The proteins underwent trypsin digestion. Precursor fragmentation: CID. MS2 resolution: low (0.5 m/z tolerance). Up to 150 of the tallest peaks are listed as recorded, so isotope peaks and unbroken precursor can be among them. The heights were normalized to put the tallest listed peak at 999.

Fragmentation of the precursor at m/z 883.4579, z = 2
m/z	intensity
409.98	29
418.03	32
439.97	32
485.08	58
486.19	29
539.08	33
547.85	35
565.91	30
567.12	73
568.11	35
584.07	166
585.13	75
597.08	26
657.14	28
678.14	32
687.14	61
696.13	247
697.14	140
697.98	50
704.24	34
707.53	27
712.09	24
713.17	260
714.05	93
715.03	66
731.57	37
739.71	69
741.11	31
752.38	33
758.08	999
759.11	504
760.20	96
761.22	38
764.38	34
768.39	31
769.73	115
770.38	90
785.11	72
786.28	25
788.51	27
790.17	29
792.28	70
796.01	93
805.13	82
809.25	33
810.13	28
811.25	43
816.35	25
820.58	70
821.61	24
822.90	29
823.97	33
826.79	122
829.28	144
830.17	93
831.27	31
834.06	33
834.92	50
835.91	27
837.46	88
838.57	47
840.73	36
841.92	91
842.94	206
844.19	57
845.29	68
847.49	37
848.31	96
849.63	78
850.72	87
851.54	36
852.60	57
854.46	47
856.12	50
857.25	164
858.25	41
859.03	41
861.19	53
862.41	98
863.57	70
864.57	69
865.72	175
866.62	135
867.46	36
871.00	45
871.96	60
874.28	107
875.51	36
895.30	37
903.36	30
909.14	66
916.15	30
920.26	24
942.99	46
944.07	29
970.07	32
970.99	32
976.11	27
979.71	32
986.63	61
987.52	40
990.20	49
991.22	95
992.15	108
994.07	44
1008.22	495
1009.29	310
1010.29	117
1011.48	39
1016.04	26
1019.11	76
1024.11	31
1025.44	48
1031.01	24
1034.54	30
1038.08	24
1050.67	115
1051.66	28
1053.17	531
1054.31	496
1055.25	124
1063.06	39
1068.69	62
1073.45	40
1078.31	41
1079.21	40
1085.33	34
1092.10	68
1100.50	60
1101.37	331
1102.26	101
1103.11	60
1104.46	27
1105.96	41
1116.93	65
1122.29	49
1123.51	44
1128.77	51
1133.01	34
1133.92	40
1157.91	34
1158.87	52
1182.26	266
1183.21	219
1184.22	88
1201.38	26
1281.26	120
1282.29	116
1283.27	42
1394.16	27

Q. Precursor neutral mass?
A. Using (m/z − 1.00728) × 2, the mass is 1764.901 Da.

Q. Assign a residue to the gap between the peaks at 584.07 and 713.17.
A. Measured gap 129.10 versus residue mass 129.04: a match to glutamate (E).

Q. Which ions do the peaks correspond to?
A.
ion	m/z
y3	418.03
y6	758.08
y7	857.25
y9	1053.17
y10	1182.26
y11	1281.26
y14^2	769.73
b5	485.08
b6	584.07
b7	713.17
b10	1008.22
b6-NH3	567.12
b7-NH3	696.13
b10-NH3	991.22
parent-H2O^2	874.28
b6-NH3+i	568.11
b6+i	585.13
b7-NH3+i	697.14
b7+i	714.05
y6+i	759.11
y7+i	858.25
b10+i	1009.29
y10+i	1183.21
y11+i	1282.29

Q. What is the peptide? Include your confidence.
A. NISGLVEPVVPENENR (99%)